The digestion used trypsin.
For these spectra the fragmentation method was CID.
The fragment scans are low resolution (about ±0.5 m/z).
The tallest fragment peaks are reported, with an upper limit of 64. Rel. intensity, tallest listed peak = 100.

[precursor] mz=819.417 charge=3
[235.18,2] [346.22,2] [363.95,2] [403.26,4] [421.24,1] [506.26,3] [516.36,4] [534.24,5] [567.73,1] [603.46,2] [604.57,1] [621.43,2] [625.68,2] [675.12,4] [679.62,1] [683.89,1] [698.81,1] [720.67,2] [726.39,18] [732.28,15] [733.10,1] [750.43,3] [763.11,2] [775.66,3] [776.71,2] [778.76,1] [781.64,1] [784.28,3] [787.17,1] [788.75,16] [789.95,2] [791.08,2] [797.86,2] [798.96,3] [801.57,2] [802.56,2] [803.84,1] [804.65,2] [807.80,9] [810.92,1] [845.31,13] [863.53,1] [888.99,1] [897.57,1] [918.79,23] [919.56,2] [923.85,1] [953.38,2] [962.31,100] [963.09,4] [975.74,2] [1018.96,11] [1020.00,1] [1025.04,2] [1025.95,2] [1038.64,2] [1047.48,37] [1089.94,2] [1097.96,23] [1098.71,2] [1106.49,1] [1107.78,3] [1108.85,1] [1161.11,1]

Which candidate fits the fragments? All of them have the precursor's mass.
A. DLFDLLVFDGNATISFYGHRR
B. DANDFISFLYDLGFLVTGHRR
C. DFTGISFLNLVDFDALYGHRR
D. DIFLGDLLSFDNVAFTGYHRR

C, that is, DFTGISFLNLVDFDALYGHRR. b and y ions with a match: 2 for A, 1 for B, 16 for C and 1 for D.

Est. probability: 99%
Assigned peaks: 801.57 (y6) | 675.12 (y11^2) | 788.75 (y13^2) | 845.31 (y14^2) | 918.79 (y15^2) | 962.31 (y16^2) | 1018.96 (y17^2) | 1047.48 (y18^2) | 1097.96 (y19^2) | 732.28 (y19^3) | 534.24 (b5) | 621.43 (b6) | 403.26 (b4-H2O) | 516.36 (b5-H2O) | 750.43 (b7-H2O) | 506.26 (a5) | 726.39 (b13-H2O^2 or y19-H2O^3)